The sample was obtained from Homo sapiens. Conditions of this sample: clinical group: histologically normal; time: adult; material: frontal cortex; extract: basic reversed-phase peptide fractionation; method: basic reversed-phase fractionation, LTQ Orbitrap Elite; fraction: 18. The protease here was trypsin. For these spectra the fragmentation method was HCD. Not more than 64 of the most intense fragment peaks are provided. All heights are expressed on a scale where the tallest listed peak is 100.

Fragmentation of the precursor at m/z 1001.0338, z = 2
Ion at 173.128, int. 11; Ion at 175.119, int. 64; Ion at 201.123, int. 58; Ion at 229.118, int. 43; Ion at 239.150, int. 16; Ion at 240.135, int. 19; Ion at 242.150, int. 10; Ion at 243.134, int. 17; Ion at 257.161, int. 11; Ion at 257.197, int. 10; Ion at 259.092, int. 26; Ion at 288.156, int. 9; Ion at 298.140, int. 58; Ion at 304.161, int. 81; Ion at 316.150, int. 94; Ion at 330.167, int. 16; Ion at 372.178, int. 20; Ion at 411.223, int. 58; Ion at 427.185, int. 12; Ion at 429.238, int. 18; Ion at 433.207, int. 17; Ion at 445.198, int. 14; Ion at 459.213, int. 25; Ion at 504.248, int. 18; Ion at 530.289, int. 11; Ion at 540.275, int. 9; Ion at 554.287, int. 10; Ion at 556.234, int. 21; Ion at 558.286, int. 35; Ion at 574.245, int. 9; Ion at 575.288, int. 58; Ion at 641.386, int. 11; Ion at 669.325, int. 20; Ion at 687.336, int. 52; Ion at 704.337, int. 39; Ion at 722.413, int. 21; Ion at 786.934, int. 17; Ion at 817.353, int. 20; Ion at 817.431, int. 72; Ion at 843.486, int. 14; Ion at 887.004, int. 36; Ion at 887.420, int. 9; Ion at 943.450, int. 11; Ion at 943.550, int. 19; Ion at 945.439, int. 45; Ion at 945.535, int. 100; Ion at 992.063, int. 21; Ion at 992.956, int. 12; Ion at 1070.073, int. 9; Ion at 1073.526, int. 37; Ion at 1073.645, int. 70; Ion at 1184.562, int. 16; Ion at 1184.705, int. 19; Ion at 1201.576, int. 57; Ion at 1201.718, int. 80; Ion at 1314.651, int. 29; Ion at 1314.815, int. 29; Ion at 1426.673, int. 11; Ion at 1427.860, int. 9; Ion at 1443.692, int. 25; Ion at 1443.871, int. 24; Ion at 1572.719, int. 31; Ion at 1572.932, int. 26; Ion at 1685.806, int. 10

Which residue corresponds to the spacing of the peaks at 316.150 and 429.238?
It works out to 113.088, which fits leucine or isoleucine (L/I) (residue mass 113.084).

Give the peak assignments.
b3 (316.150); y2 (304.161); y1 (175.119); y5 (575.288); b4-H2O (411.223); a2 (201.123); b3-H2O (298.140); b6 (687.336); b2 (229.118); y6 (704.337); b5 (558.286); SLEE internal (459.213); y12^2+ (722.413); LEE internal (372.178); b6-H2O (669.325); y4 (504.248); b4 (429.238); y13^2+ (786.934); y3 (433.207); SLE internal (330.167); a5 (530.289); b5-H2O (540.275); a3 (288.156)

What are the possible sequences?
DLSLEEIQKKLEAAEER [high]